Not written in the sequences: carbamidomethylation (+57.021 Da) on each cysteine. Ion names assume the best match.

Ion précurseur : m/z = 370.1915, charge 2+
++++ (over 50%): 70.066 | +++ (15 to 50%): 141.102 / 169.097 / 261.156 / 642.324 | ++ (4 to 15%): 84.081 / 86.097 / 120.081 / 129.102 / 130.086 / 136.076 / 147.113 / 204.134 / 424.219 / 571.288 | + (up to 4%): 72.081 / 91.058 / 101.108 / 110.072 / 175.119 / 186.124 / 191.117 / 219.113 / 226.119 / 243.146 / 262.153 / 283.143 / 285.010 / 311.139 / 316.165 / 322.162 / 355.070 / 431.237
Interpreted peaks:
147.113: y1
204.134: y2
261.156: y3
424.219: y4
571.288: y5
642.324: y6
169.097: b2
316.165: b3
129.102: y1-H2O
130.086: y1-NH3
186.124: y2-H2O
243.146: y3-H2O
141.102: a2
191.117: internal AF-CO
219.113: internal AF
283.143: internal FY-CO
311.139: internal FY
70.066: immonium P
84.081: immonium K-NH3
101.108: immonium K
120.081: immonium F
136.076: immonium Y
Best candidate: PAFYGGK (0.99)
Modified residues: none; Calculated mass: 738.3701 Da; Backbone bonds with an ion: 6 of 6; From protein: V-type proton ATPase catalytic subunit A (VHA-A, O23654); Observed mass: 738.368 Da; Residues whose order the peaks leave open: none

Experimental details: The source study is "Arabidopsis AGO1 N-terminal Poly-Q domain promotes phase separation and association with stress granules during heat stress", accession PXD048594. Sample species: Arabidopsis thaliana. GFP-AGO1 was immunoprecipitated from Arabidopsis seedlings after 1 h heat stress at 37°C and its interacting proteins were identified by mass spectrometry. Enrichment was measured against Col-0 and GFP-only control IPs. The sample: material: seedlings, GFP immunoprecipitate. Digestion was done with trypsin. Spectrometer: Q Exactive Plus.